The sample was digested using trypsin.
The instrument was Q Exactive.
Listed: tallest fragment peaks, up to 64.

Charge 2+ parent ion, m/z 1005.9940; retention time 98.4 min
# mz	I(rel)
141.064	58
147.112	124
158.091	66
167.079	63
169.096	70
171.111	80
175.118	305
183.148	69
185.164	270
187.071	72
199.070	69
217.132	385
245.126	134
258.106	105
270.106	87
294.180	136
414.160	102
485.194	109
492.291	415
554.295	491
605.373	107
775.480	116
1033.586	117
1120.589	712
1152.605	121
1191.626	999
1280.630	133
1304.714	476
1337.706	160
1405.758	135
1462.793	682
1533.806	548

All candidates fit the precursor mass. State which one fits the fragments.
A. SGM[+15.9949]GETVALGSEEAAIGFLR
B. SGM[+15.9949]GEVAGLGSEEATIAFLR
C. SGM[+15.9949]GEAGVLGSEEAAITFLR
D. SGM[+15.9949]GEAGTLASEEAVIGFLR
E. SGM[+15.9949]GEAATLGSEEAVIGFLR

Best fit: D
Matched b and y ions by option: 4 for A, 2 for B, 4 for C, 10 for D and 8 for E.

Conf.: confident, 99%
Annotated peaks: y1-NH3 158.091 | int(AV) 171.111 | y1 175.118 | int(GE) 187.071 | int(GEA) 258.106 | b5-CH4SO 414.160 | b6-CH4SO 485.194 | y4 492.291 | y5 605.373 | y7 775.480 | y10 1120.589 | y11 1191.626 | y12 1304.714 | y13 1405.758 | y14 1462.793 | y15 1533.806